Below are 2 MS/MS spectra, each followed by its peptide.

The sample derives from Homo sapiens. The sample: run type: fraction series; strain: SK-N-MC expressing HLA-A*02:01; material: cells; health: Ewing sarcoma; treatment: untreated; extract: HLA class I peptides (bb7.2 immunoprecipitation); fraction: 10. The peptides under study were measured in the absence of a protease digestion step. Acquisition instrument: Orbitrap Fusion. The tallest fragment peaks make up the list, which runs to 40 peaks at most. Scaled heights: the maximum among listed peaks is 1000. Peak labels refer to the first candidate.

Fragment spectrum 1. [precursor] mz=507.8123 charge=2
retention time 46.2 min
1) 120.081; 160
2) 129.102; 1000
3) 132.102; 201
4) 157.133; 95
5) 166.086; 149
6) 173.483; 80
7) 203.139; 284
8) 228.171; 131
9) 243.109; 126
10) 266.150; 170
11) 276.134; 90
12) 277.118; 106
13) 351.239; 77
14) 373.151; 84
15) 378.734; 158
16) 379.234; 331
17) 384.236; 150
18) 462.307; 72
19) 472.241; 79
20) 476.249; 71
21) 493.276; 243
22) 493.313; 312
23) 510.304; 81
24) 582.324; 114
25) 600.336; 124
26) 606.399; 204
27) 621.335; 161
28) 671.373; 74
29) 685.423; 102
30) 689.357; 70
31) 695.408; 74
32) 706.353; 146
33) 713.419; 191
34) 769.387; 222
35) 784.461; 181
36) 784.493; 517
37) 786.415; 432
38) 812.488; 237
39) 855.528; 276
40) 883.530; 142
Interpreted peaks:
- 784.493: a7
- 203.139: y2
- 855.528: a8
- 812.488: b7
- 132.102: y1
- 713.419: b6
- 883.530: b8
- 600.336: b5
- 582.324: b5-H2O
- 685.423: a6
- 695.408: b6-H2O
Ranked matches:
  KLDKDIVAL (confidence 95%)
Bond coverage: 4 of 8
Species: Homo sapiens
Neutral mass: 1013.610 Da
Probable second peptide in the scan: KVPPAINQF (2+), giving y1 166.086, b2 228.171, b5 493.313, b6 606.399, y6 689.357, y7 786.415

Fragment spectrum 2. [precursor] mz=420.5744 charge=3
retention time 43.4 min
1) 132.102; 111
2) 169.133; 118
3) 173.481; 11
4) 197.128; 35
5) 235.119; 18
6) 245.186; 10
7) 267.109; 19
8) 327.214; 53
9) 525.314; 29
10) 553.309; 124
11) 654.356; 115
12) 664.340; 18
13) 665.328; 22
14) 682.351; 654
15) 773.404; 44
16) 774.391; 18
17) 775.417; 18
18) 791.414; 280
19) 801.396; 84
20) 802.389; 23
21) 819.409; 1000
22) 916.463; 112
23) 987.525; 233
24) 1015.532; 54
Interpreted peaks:
- 819.409: b7
- 682.351: b6
- 791.414: a7
- 553.309: b5
- 169.133: internal PV-CO
- 654.356: a6
- 916.463: b8
- 132.102: y1
- 801.396: b7-H2O
- 1015.532: b9
- 327.214: b3
- 197.128: internal PV
- 525.314: a5
- 802.389: b7-NH3
- 665.328: b6-NH3
- 267.109: internal EH
- 664.340: b6-H2O
- 235.119: internal HP
- 245.186: y2
Ranked matches:
  RVAPEEHPVLL (confidence 99%)
Bond coverage: 7 of 10
Neutral mass: 1258.701 Da